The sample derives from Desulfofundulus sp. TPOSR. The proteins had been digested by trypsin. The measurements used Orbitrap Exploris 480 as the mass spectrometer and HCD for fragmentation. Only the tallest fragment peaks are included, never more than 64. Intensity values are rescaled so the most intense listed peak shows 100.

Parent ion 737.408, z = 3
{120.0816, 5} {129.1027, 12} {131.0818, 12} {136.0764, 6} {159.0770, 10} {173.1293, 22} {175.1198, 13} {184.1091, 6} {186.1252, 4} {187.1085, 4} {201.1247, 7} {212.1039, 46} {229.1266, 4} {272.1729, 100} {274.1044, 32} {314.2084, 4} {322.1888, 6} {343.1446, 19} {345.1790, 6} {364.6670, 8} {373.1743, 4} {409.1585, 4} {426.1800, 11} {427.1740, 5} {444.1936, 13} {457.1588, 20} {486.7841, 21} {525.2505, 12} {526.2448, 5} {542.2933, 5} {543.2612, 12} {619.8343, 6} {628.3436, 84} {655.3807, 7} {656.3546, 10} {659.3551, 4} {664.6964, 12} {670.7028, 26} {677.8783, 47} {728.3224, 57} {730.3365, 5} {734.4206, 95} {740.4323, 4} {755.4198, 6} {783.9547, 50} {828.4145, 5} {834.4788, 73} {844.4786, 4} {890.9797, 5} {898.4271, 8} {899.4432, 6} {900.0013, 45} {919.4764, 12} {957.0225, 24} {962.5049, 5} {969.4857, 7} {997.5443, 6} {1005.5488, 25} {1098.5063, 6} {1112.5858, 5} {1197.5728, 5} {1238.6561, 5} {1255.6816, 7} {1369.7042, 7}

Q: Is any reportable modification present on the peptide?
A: No, none to report.

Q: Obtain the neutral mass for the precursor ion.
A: With 1.00728 as the proton mass, (m/z − 1.00728) × 3 = 2209.202 Da.

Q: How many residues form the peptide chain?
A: A total of 21 residues.

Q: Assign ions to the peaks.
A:
- y1, 175.1198
- y9 2+, 486.7841
- y12, 1255.6816
- y12 2+, 628.3436
- y13 2+, 677.8783
- y14 2+, 734.4206
- y15 2+, 783.9547
- y16 2+, 834.4788
- y17 2+, 900.0013
- y18 2+, 957.0225
- y19 2+, 1005.5488
- y19 3+, 670.7028
- b2, 201.1247
- b5, 543.2612
- b12, 1238.6561
- y12-NH3 2+, 619.8343
- b5-H2O, 525.2505
- a2, 173.1293
- internal-PN-CO, 184.1091
- internal-PN, 212.1039
- internal-TVL, 314.2084
- internal-PNM, 343.1446
- internal-PNMT, 444.1936

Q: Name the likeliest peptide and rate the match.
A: SLPNMTVLVPADAVETRAAVR [secure, 99%]
Likely interfering peptide: SADVGADLVGKVEAGIPEDDPR/3 at m/z 737.37, with b2 159.0770, y2 272.1729, b3 274.1044, b4 373.1743, y6 728.3224, b9 828.4145, y8 898.4271, y10 1098.5063, y11 1197.5728, b15 1369.7042